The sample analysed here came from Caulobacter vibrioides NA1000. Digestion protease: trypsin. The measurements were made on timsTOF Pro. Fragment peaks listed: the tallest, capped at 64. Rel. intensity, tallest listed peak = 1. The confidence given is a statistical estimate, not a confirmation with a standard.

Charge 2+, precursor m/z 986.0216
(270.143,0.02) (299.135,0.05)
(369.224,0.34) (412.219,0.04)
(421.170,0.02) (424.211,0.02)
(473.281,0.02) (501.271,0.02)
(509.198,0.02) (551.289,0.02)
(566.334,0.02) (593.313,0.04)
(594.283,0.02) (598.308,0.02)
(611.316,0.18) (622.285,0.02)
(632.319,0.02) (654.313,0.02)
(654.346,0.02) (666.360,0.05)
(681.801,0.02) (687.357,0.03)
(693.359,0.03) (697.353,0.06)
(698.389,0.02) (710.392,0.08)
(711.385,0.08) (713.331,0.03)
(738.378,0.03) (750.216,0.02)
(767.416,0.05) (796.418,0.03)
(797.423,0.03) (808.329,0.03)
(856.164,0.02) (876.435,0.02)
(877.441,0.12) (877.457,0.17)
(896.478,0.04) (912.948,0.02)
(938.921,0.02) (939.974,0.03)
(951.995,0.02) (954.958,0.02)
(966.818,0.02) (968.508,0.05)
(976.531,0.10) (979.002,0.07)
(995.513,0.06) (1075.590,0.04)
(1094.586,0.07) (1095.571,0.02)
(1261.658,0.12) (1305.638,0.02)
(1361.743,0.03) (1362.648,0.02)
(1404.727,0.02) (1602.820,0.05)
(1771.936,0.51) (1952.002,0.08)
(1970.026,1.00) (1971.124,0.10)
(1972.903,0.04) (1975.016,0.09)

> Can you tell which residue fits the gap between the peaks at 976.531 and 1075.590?
The gap amounts to 99.059; the matching residue is valine (V) at residue mass 99.068.

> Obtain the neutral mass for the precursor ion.
It comes to 1970.029 Da, via (m/z − 1.00728) × 2.

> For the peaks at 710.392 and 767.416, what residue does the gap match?
Gap: 57.024 | Match: glycine (G) | Residue mass: 57.021

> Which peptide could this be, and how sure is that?
AQPSNIVGEVVPNPAEPPR, probability 99%

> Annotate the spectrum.
369.22: y3, 666.36: y6, 877.46: y8, 976.53: y9, 1075.59: y10, 1261.66: y12, 1771.94: y17, 611.32: b6, 710.39: b7, 767.42: b8, 995.51: b10, 1094.59: b11, 1602.82: b16, 551.29: y5-18, 593.31: b6-18, 594.28: b6-17, 693.36: b7-17, 299.14: internal-PSN, 412.22: internal-PSNI

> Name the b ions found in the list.
b6, b7, b8, b10, b11 and b16.

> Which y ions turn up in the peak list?
y3, y6, y8, y9, y10, y12 and y17.